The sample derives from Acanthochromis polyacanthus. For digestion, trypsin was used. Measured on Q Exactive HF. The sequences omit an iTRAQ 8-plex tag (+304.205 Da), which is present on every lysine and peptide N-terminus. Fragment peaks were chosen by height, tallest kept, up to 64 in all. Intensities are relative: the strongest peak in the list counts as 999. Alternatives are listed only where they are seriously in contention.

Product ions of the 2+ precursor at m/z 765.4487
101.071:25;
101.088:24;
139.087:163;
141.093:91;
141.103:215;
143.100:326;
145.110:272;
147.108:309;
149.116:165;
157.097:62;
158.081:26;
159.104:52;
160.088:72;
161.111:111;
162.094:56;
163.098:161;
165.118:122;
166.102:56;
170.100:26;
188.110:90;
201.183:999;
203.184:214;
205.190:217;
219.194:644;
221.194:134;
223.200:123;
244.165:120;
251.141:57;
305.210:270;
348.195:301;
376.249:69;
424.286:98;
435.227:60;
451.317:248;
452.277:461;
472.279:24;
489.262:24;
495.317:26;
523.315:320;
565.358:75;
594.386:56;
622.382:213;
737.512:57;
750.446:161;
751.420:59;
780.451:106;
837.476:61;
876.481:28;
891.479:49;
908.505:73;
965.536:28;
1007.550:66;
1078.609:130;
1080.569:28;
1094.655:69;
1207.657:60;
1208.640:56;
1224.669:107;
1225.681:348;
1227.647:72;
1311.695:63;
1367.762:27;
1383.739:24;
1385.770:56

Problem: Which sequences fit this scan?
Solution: FAVQSQNK, 99%

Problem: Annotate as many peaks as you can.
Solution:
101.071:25 [Q immonium];
101.088:24 [?];
139.087:163 [?];
141.093:91 [?];
141.103:215 [?];
143.100:326 [?];
145.110:272 [?];
147.108:309 [?];
149.116:165 [?];
157.097:62 [?];
158.081:26 [?];
159.104:52 [?];
160.088:72 [?];
161.111:111 [?];
162.094:56 [?];
163.098:161 [?];
165.118:122 [?];
166.102:56 [?];
170.100:26 [?];
188.110:90 [?];
201.183:999 [?];
203.184:214 [?];
205.190:217 [?];
219.194:644 [?];
221.194:134 [?];
223.200:123 [?];
244.165:120 [?];
251.141:57 [?];
305.210:270 [tag ion];
348.195:301 [?];
376.249:69 [?];
424.286:98 [a1];
435.227:60 [?];
451.317:248 [y1];
452.277:461 [b1];
472.279:24 [?];
489.262:24 [?];
495.317:26 [a2];
523.315:320 [b2];
565.358:75 [y2];
594.386:56 [a3];
622.382:213 [b3];
737.512:57 [?];
750.446:161 [b4];
751.420:59 [?];
780.451:106 [y4];
837.476:61 [b5];
876.481:28 [?];
891.479:49 [y5-NH3];
908.505:73 [y5];
965.536:28 [b6];
1007.550:66 [?];
1078.609:130 [y7];
1080.569:28 [?];
1094.655:69 [?];
1207.657:60 [?];
1208.640:56 [?];
1224.669:107 [?];
1225.681:348 [?];
1227.647:72 [?];
1311.695:63 [?];
1367.762:27 [?];
1383.739:24 [?];
1385.770:56 [?]